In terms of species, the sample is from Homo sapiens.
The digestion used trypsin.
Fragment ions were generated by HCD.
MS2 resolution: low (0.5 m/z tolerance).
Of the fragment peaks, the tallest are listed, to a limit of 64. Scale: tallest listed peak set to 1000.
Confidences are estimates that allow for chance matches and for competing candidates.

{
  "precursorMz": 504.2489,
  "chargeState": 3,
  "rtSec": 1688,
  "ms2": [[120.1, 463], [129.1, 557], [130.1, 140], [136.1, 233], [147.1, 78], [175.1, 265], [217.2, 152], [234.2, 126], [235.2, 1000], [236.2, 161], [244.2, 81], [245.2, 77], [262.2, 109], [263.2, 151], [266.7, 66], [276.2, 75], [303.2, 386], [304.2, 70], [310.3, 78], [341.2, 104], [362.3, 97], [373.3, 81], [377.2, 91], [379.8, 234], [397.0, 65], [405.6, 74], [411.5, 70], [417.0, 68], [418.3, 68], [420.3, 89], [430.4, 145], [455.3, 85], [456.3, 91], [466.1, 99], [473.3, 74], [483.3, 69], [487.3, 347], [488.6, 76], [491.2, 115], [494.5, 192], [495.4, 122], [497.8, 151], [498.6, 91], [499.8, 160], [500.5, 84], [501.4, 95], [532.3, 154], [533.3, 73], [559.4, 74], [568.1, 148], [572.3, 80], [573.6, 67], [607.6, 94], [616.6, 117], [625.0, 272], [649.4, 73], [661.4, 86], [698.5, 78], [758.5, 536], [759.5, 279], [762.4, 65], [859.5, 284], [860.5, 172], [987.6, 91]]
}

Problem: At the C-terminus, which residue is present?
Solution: Arginine [R].

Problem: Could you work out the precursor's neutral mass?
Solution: (m/z − 1.00728) × 3 = 1509.725 Da.

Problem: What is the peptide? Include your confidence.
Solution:
#1 DFNFKTPENDKR (99%)

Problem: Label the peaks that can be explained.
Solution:
| m/z | ion |
|---|---|
| 120.1 | immonium F |
| 175.1 | y1 |
| 235.2 | a2 |
| 263.2 | b2 |
| 266.7 | y4++ |
| 303.2 | y2 |
| 377.2 | b3 |
| 379.8 | y6++ |
| 418.3 | y3 |
| 430.4 | y7++ |
| 466.1 | y11+++ |
| 494.5 | y8++ |
| 532.3 | y4 |
| 533.3 | y4 iso1 |
| 568.1 | y9++ |
| 625.0 | y10++ |
| 661.4 | y5 |
| 698.5 | y11++ |
| 758.5 | y6 |
| 759.5 | y6 iso1 |
| 859.5 | y7 |
| 860.5 | y7 iso1 |
| 987.6 | y8 |